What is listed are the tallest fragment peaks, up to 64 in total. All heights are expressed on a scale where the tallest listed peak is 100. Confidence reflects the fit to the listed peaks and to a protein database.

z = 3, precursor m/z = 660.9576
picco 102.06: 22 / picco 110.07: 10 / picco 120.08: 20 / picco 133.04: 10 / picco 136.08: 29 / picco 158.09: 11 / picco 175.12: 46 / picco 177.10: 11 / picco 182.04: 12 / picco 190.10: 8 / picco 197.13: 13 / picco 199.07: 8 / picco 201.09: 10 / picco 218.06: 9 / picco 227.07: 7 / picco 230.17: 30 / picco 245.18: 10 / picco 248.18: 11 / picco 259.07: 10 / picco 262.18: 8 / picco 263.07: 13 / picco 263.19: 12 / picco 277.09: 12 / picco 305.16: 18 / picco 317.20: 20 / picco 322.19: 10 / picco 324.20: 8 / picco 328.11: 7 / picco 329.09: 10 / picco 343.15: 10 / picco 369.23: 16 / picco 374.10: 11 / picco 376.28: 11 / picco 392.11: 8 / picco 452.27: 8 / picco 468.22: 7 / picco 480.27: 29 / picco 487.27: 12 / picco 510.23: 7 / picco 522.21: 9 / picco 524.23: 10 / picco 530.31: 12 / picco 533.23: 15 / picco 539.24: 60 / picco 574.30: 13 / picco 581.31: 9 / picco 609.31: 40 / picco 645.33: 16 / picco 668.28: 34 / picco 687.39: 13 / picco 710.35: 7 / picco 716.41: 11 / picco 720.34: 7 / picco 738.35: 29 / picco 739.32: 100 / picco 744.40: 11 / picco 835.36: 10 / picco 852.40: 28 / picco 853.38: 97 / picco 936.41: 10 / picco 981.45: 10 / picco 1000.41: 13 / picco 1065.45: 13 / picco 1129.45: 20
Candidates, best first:
1. (tmt)-SYEEDM(ox)EIAEGC(cam)FR	90%
Formula: C80[13C]4H126N19[15N]O31S2; Precursor error: +3.3 ppm; Share of listed intensity explained: 73%; Bonds covered: 12 of 13; Taxon: Mus musculus; Observed mass: 1979.851 Da
Peaks accounted for: 102.06 imm(E), 120.08 imm(F), 133.04 imm(C(cam)), 136.08 imm(Y), 158.09 y1-NH3, 175.12 y1, 201.09 int(AE), 218.06 int(GC(cam)), 230.17 tag ion, 259.07 int(M(ox)E-H2O), 263.07 int(DM(ox)), 277.09 int(M(ox)E), 305.16 y2-NH3, 317.20 b1, 322.19 y2, 374.10 int(EDM(ox)-H2O), 392.11 int(EDM(ox)), 452.27 a2, 480.27 b2, 522.21 y4-NH3, 539.24 y4, 581.31 a3, 609.31 b3, 668.28 y5, 710.35 a4, 720.34 b4-H2O, 738.35 b4, 739.32 y6, 835.36 b5-H2O, 852.40 y7, 853.38 b5, 936.41 b6-CH4SO, 981.45 y8, 1000.41 b6, 1065.45 b7-CH4SO, 1129.45 b7

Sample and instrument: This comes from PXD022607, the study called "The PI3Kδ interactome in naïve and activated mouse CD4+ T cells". Species sampled: Mus musculus. Enzyme used for proteolysis: trypsin. These are HCD spectra acquired on Q Exactive Plus.